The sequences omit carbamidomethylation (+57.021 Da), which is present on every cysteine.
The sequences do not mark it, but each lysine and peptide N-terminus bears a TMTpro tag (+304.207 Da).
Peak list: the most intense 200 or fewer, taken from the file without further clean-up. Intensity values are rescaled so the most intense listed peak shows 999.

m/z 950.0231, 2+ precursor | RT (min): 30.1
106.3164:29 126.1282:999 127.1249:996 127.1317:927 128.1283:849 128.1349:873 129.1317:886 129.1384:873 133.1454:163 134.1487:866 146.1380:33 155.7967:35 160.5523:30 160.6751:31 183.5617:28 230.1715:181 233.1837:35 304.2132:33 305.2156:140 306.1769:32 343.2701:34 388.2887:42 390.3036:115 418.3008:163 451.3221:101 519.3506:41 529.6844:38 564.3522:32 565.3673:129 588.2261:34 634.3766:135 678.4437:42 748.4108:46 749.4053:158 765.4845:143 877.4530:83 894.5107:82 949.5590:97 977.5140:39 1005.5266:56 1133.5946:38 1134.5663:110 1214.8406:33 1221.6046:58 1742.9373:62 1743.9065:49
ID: ITDDQQESLNK
ID confidence: 0.99
Mods: only the fixed ones
Elemental formula: C68[13C]14H137N17[15N]4O29
Calculated monoisotopic mass: 1898.0242 Da
Intensity explained: 89%
Backbone bonds with an ion: 10 of 10
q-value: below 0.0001
Protein match: Lupus La protein homolog (Ssb, P32067)
Organism: Mus musculus
Measured neutral mass: 1898.032 Da
Fragment annotation: 126.1282: tag reporter | 127.1249: tag reporter | 127.1317: tag reporter | 129.1317: tag reporter | 129.1384: tag reporter | 128.1349: tag reporter | 134.1487: tag reporter | 128.1283: tag reporter | 418.3008: b1 | 133.1454: tag reporter | 749.4053: b4 | 765.4845: y4 | 305.2156: cleaved tag | 634.3766: b3 | 565.3673: y2 | 390.3036: a1 | 1134.5663: b7 | 451.3221: y1 | 877.4530: b5 | 1221.6046: b8 | 1005.5266: b6 | 678.4437: y3 | 519.3506: b2

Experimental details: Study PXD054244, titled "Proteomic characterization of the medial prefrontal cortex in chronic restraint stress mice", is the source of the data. Species of origin: Mus musculus. The proteins were cleaved with trypsin. The experiment used Orbitrap Fusion Lumos as its mass spectrometer.